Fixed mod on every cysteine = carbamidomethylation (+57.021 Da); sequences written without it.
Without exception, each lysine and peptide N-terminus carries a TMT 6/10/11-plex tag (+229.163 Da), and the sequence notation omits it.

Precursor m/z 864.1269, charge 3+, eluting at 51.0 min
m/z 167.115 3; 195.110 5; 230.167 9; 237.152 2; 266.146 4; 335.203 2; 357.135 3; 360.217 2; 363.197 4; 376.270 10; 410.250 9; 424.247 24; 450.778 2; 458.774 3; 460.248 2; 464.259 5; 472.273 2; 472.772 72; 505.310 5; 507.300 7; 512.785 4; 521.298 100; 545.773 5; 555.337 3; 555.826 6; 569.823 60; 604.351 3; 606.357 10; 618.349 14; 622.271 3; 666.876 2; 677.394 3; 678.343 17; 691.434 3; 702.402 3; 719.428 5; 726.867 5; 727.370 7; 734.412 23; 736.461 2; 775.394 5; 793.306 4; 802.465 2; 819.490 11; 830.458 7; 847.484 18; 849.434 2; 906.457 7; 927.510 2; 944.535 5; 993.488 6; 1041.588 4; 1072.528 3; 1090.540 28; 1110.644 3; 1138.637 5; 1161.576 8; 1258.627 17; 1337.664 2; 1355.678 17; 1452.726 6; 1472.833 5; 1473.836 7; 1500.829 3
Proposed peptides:
  SRVFQPPPPPPAPSGDGATEK (99%)
PTMs: only the fixed ones; Calculated mass: 2589.3957 Da; Precursor error: -14.2 ppm; Bonds covered: 18 of 20; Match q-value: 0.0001; Species: Mus musculus; Precursor neutral mass: 2589.359 Da; Residues whose order the peaks leave open: S1-R2, V3-F4
Marked peaks: {"b7++": 521.298, "b6++": 472.772, "b8++": 569.823, "y9+": 1090.540, "b5++": 424.247, "y5+": 734.412, "b5+": 847.484, "y12+": 1355.678, "y12++": 678.343, "y11+": 1258.627, "b9++": 618.349, "a5+": 819.490, "y1+": 376.270, "y3+": 606.357, "tag ion": 230.167, "y10+": 1161.576, "b5-NH3+": 830.458, "y7+": 906.457, "a12+ isotope": 1473.836, "y13++ isotope": 727.370, "y13+": 1452.726, "y8+": 993.488, "y9++": 545.773, "y13++": 726.867, "internal PP": 195.110, "y2+": 505.310, "b6+": 944.535, "b6-NH3++": 464.259, "a12+": 1472.833, "y14++": 775.394, "b8+": 1138.637, "b4+": 719.428, "b7-NH3++": 512.785, "internal PPA": 266.146, "internal PPPA": 363.197, "b7+": 1041.588, "internal PP-CO": 167.115, "y4+": 677.394, "a4+": 691.434, "a8+": 1110.644, "b4-NH3+": 702.402, "b3-NH3+": 555.337, "internal PSGD": 357.135, "y9-H2O+": 1072.528, "b12+": 1500.829, "y6+": 849.434, "internal PPPPA": 460.248, "y12-H2O+": 1337.664, "b10++": 666.876, "b6-NH3+": 927.510, "b2++": 237.152, "b4++": 360.217}

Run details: Sample: Mus musculus. Experimental condition: run type: fraction series; material: striatum; mixed conditions: vehicle + L-dopa and sitagliptin + L-dopa; fraction: fraction 01. enzyme=trypsin. Acquisition details: instrument Orbitrap Exploris 240, fragmentation HCD.